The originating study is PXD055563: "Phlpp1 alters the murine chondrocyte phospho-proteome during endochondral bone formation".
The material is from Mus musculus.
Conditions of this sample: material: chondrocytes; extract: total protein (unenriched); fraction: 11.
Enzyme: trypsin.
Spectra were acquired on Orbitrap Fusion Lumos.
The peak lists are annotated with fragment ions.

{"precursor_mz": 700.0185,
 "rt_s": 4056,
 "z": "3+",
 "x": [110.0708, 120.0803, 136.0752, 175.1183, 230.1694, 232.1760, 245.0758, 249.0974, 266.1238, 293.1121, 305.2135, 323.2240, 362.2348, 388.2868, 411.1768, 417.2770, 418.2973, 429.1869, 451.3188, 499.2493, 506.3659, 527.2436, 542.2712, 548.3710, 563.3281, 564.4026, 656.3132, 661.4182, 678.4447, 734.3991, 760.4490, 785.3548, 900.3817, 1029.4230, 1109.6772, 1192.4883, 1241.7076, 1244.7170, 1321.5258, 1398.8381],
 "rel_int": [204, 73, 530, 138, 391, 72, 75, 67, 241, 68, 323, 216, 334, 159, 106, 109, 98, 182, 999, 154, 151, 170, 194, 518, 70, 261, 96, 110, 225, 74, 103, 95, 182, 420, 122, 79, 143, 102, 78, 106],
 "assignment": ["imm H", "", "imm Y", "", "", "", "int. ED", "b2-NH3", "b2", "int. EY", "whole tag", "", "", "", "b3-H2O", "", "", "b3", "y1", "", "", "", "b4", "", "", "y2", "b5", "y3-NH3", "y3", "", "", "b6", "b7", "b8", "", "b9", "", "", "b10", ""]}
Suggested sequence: HQYINEDEYEVNLK[TMTpro]
Estimated probability: 99%
Modifications: a TMTpro tag on K14; Formula: C87[13C]7H141N21[15N]2O31; Precursor mass error: -0.1 ppm; Cleavages seen: 12 of 13; Protein match: Ubiquitin carboxyl-terminal hydrolase 7 (Usp7, Q6A4J8); Residues: 1049-1062; Order not fixed by the main ion series: H1-Q2